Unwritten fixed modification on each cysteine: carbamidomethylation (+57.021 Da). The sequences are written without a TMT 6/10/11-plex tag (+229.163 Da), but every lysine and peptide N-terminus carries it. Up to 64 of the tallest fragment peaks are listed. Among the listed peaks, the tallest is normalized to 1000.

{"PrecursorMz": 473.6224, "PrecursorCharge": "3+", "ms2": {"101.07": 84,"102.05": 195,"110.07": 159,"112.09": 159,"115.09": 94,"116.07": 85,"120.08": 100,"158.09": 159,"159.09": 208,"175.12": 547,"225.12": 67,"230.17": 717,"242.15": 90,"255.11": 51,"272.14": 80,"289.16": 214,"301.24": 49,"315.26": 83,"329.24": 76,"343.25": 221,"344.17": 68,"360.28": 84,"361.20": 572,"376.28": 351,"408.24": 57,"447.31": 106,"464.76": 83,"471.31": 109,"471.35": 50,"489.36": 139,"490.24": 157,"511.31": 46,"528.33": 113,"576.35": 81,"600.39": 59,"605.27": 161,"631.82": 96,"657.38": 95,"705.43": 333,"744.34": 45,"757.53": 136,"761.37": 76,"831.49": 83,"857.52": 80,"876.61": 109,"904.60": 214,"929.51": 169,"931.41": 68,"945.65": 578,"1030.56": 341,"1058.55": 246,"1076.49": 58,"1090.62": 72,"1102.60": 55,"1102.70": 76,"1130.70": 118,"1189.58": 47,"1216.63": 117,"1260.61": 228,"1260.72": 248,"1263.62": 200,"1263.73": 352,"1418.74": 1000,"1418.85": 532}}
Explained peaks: 102.05 -> imm(E), 112.09 -> imm(R-NH3), 120.08 -> imm(F), 158.09 -> y(1)-NH3, 175.12 -> y(1), 230.17 -> cleaved tag, 272.14 -> y(2)-NH3, 289.16 -> y(2), 301.24 -> a(1), 329.24 -> b(1), 757.53 -> b(3), 876.61 -> a(4), 904.60 -> b(4), 1090.62 -> y(7), 1102.70 -> a(6), 1130.70 -> b(6), 1418.85 -> p
Plausible peptides: {"VAKFPENR": 0.98}
Mods: only the fixed ones | Share of listed intensity explained: 31% | Backbone bonds with an ion: 5 of 7 | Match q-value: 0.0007 | Taxon: Homo sapiens | Order not shown by the fragments: A2-K3, P5-E6

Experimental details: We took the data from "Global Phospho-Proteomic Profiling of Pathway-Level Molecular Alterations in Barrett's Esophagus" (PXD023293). Material from Homo sapiens was analysed. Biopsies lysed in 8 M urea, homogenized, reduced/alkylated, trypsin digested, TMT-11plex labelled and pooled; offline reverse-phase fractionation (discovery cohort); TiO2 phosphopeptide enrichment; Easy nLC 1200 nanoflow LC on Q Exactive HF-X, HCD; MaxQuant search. Sample conditions: material: esophageal biopsy; multiplexed: Barrett's esophagus, paired adjacent normal and non-Barrett's control biopsies. Peptides were produced with trypsin as the protease. The data come from Q Exactive HF-X. Where isotope peaks gave a fragment's charge, it was converted to its singly charged m/z.